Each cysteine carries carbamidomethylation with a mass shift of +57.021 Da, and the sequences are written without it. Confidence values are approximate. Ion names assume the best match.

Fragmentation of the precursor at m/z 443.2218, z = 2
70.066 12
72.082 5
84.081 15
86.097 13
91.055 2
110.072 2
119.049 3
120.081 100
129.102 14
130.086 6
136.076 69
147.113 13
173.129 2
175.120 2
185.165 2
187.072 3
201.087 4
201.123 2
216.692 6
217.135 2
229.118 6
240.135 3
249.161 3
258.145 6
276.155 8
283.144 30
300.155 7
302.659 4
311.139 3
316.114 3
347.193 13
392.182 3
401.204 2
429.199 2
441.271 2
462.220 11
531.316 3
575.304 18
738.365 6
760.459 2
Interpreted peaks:
147.113	y1 +K
276.155	y2 +E
347.193	y3 +A
462.220	y4 +D
575.304	y5 +L
738.365	y6 +Y
311.139	b2 +FY
129.102	y1-H2O
130.086	y1-NH3
258.145	y2-H2O
283.144	a2
187.072	int. DA
201.087	int. AE
201.123	int. LD-CO
229.118	int. LD
300.155	int. LDA
316.114	int. DAE
392.182	int. YLD
429.199	int. LDAE
84.081	imm. K-NH3
86.097	imm. L/I
120.081	imm. F
136.076	imm. Y
Best candidate: FYLDAEK
Estimated probability: 99%
Competing matches: none close
Modified residues: none | Formula: C42H60N8O13 | Calculated monoisotopic mass: 884.4280 Da | Matched intensity: 86% | Bond coverage: 6 of 6

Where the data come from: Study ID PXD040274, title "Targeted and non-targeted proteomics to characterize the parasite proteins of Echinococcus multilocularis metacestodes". This one is from Echinococcus multilocularis. Conditions of this sample: material: metacestode vesicle tissue; method: nanoLC C18, Q Exactive, data-dependent label-free. Enzymatic digestion was performed using trypsin. Peptide fragmentation: HCD.